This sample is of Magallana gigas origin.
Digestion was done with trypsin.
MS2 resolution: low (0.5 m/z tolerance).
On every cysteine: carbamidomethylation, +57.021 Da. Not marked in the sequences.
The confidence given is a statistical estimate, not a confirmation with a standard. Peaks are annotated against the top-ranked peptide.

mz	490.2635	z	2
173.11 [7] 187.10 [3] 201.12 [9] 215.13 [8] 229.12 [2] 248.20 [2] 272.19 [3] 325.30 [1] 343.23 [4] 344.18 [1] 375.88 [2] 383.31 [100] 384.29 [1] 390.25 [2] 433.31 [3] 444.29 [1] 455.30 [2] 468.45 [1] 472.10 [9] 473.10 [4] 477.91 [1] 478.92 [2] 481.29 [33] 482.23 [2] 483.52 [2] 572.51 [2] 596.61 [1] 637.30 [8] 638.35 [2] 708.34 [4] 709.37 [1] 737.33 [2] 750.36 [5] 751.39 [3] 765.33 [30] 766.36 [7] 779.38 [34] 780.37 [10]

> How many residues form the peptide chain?
Peptide length = 10 residues.

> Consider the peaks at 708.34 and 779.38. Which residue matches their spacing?
A gap of 71.04 fits alanine (A), residue mass 71.04.

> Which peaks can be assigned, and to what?
m/z 173.11: a2+
m/z 201.12: b2+
m/z 248.20: y2+
m/z 272.19: b3+
m/z 343.23: b4+
m/z 433.31: y4+
m/z 472.10: y5-H2O+ or b5-H2O+
m/z 481.29: precursor-H2O++
m/z 637.30: y6+
m/z 638.35: y6+ isotope
m/z 708.34: y7+
m/z 709.37: y7+ isotope
m/z 779.38: y8+
m/z 780.37: y8+ isotope

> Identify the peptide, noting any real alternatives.
TVAAFGGQTK, 0.99